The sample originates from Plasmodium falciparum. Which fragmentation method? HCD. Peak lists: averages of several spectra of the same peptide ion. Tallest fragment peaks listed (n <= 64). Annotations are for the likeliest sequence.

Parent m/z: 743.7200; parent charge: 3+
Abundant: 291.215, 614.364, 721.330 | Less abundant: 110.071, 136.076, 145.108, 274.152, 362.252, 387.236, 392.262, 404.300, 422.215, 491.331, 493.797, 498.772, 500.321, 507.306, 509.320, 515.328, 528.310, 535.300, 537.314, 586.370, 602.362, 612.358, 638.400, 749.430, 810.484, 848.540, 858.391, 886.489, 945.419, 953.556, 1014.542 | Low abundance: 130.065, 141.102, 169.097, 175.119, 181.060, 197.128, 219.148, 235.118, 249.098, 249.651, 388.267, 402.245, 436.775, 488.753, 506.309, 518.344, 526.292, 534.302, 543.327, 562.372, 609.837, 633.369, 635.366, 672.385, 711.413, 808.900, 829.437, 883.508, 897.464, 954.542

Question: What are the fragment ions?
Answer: 175.119 y1 +R, 721.330 y6, 858.391 y7 +H, 945.419 y8 +S, 274.152 b1 +(itraq4)-E, 387.236 b2 +L, 500.321 b3 +L, 614.364 b4 +N, 711.413 b5 +P, 810.484 b6 +V, 586.370 a4, 110.071 H immonium, 145.108 whole tag

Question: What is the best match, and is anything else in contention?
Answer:
* (itraq4)-ELLNPVVEFVSHPSTTC(cam)R [0.99]

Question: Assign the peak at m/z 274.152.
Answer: The annotation at m/z 274.152 is b1, which stands for the first residue (E), charge 1+.

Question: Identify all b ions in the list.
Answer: b1, b2, b3, b4, b5 and b6.

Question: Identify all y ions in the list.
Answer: y1, y6, y7 and y8.